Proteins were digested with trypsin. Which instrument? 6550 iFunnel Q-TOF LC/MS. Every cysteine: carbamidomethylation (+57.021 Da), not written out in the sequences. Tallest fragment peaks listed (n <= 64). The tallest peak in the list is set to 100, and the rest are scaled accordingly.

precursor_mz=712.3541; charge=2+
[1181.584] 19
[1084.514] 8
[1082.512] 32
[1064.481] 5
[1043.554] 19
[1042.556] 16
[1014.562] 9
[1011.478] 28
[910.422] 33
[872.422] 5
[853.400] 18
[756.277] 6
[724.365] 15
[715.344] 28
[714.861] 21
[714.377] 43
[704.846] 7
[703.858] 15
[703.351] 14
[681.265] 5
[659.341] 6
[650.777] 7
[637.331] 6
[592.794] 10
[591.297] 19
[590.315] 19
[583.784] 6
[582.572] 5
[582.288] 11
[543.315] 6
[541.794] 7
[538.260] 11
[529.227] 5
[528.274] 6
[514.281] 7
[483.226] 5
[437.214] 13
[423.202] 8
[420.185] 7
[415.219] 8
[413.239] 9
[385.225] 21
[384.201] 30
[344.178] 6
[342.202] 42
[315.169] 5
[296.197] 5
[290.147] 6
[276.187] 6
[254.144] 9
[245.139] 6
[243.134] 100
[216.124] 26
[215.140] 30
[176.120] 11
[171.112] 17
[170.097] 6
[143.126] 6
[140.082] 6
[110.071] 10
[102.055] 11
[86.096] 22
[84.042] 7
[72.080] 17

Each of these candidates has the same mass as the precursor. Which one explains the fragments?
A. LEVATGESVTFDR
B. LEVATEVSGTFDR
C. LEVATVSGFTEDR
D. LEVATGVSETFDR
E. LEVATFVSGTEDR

Chosen: A (LEVATGESVTFDR).

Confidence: 99%
What each peak is: y2 (290.147), y3 (437.214), y4 (538.260), y5 (637.331), y6 (724.365), y7 (853.400), y8 (910.422), y9 (1011.478), y10 (1082.512), y11 (1181.584), y11 2+ (591.297), b2 (243.134), b3 (342.202), b4 (413.239), b5 (514.281), y3-NH3 (420.185), y10-H2O (1064.481), y11-H2O 2+ (582.288), a2 (215.140), prec-H2O 2+ (703.351), prec-NH3 2+ (703.858), VA internal (171.112), imm(V) (72.080), imm(L/I) (86.096), imm(E) (102.055)